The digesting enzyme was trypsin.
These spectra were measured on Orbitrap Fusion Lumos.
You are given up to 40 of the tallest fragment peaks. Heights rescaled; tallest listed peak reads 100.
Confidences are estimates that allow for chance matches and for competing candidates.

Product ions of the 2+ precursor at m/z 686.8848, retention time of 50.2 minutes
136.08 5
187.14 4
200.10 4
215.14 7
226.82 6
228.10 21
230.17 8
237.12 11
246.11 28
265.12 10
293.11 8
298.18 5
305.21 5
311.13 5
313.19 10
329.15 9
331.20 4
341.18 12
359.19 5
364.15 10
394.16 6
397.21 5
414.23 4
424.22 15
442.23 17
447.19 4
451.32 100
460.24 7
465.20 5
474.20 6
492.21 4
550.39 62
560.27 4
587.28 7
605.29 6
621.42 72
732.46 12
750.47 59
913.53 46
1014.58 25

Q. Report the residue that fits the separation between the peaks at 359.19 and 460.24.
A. The residue matching the gap of 101.05 is threonine (T), residue mass 101.05.

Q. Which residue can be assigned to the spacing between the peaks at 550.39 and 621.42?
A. The separation is 71.03, consistent with alanine (A) at residue mass 71.04.

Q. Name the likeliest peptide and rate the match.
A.
1. SGTLTYEAVK(tmtpro)	99%

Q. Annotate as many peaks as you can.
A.
451.32 → y1+
621.42 → y3+
550.39 → y2+
750.47 → y4+
913.53 → y5+
246.11 → b3+
1014.58 → y6+
228.10 → b3-H2O+
442.23 → b5-H2O+
341.18 → b4-H2O+
732.46 → y4-H2O+
237.12 → int(TY-CO)
265.12 → int(TY)
364.15 → int(YEA)
293.11 → int(YE)
215.14 → int(TL)
460.24 → b5+
394.16 → int(TYE)
605.29 → b6-H2O+
136.08 → immonium Y
305.21 → cleaved tag
465.20 → int(TYEA)
359.19 → b4+
331.20 → a4+
187.14 → int(TL-CO)

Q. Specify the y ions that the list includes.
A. y1, y2, y3, y4, y5 and y6.

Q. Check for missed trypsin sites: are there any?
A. It has none.

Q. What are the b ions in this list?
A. b3, b4 and b5.